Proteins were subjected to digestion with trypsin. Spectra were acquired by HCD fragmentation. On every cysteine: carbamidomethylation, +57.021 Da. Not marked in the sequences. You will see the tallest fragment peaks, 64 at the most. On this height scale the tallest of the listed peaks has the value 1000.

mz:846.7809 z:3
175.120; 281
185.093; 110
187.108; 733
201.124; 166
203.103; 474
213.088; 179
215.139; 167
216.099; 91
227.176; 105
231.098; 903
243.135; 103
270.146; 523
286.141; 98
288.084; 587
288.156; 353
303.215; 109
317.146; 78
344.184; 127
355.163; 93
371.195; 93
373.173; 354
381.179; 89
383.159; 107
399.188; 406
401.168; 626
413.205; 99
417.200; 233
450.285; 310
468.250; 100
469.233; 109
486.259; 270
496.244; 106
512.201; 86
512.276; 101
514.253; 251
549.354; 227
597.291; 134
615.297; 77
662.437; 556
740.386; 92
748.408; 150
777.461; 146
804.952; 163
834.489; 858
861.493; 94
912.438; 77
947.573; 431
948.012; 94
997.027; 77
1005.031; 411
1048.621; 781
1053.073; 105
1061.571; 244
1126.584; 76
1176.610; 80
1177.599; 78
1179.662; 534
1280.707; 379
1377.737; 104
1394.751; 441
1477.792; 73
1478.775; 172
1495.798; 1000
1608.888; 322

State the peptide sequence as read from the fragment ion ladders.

Neutral precursor mass: 2537.321 Da, from m/z 846.7809 at charge 3+.

From the C-terminus, the y series, with water plus one proton (19.018) as its origin:
y1 175.120: +156.102 = R
y2 303.215: +128.095 = K
y3 450.285: +147.070 = F
y4 549.354: +99.069 = V
y5 662.437: +113.083 = L/I
y6 777.461: +115.024 = D
y7 834.489: +57.028 = G
y8 947.573: +113.084 = L/I
y9 1048.621: +101.048 = T
y10 1179.662: +131.041 = M
y11 1280.707: +101.045 = T
y12 1394.751: +114.044 = N
y13 1495.798: +101.047 = T
y14 1608.888: +113.090 = L/I
Taking the last y ion from MH+ leaves 929.44 = a gap (residues unknown)

b ladder from the N-terminus, baseline proton = 1.007:
b2 187.108: +186.101 = a gap that could be S + V
b3 288.156: +101.048 = T
b4 417.200: +129.044 = E

From b 417.200, y 1608.888 and the neutral mass: 513.25 = a gap (residues unknown)

So far the sequence reads <gap 186.101>TE<gap 513.25>LTNTMTLGDLVFKR, with masses in place of the unread parts. Any L could be I.

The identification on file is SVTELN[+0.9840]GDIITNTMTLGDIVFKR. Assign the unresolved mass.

Gap 186.101 -> SV (186.100)
Gap 513.25 -> LN[+0.9840]GDI (513.243)
Whole peptide: calculated 2537.305 Da, measured 2537.321.

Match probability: 99%
Labelled peaks: 175.120 = y1; 303.215 = y2; 450.285 = y3; 549.354 = y4; 662.437 = y5; 777.461 = y6; 834.489 = y7; 947.573 = y8; 1048.621 = y9; 1179.662 = y10; 1280.707 = y11; 1394.751 = y12; 1495.798 = y13; 748.408 = y13 2+; 1608.888 = y14; 804.952 = y14 2+; 861.493 = y15 2+; 1005.031 = y18 2+; 1061.571 = y19 2+; 1176.610 = y21 2+; 187.108 = b2; 288.156 = b3; 417.200 = b4; 1377.737 = y12-NH3; 1477.792 = y13-H2O; 1478.775 = y13-NH3; 270.146 = b3-H2O; 399.188 = b4-H2O; 512.276 = b5-H2O; 912.438 = b9-H2O; 201.124 = int(VT); 203.103 = int(TE-CO); 213.088 = int(TE-H2O); 215.139 = int(IT); 216.099 = int(TN); 227.176 = int(II); 231.098 = int(TE); 243.135 = int(EL); 286.141 = int(LN[+0.9840]G); 288.084 = int(N[+0.9840]GD); 317.146 = int(TNT); 344.184 = int(TEL); 401.168 = int(LN[+0.9840]GD)